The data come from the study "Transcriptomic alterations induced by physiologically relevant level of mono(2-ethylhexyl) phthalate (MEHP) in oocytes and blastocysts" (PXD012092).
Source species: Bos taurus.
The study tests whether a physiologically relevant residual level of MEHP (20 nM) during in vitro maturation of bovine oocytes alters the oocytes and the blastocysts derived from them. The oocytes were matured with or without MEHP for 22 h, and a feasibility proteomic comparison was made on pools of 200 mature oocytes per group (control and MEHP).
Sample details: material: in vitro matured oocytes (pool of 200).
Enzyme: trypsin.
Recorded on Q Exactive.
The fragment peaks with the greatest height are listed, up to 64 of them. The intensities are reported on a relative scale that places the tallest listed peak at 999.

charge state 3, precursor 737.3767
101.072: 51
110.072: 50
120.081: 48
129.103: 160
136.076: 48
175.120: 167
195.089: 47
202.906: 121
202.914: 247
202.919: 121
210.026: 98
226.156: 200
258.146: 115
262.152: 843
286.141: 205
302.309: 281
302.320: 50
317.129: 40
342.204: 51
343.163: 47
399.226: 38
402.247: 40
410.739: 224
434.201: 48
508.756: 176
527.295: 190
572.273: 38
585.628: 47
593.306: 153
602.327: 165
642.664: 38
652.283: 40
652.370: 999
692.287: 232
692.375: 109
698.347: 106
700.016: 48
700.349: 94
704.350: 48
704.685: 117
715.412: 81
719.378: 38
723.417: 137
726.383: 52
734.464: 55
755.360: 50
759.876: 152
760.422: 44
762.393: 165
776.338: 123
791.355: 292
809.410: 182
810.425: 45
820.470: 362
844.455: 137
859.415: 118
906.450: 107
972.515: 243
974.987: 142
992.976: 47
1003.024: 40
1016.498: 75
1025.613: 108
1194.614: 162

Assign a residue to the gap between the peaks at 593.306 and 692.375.
A residue mass of 99.068, that of valine (V), matches the observed gap of 99.069.

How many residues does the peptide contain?
Its length is 21 residues.

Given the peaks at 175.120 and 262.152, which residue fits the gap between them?
The spacing of 87.032 matches serine (S), whose residue mass is 87.032.

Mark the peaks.
110.072 imm H, 175.120 y(1), 258.146 a(3), 262.152 y(2), 286.141 b(3), 343.163 GDLG internal, 399.226 b(4), 434.201 y(4), 508.756 y(9)++, 593.306 b(6), 692.287 y(6), 692.375 b(7), 700.349 y(13)-H2O++, 759.876 y(14)++, 791.355 y(7), 809.410 y(15)++, 906.450 y(17)++, 974.987 b(19)++, 1016.498 y(9), 1194.614 b(12)

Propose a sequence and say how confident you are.
IGDLGHVTSISNPKVEEGDSR
Assignment confidence: 0.99

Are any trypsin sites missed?
The sequence shows 1: after K14.

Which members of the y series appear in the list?
y1, y2, y4, y6, y7, y9, y14, y15 and y17.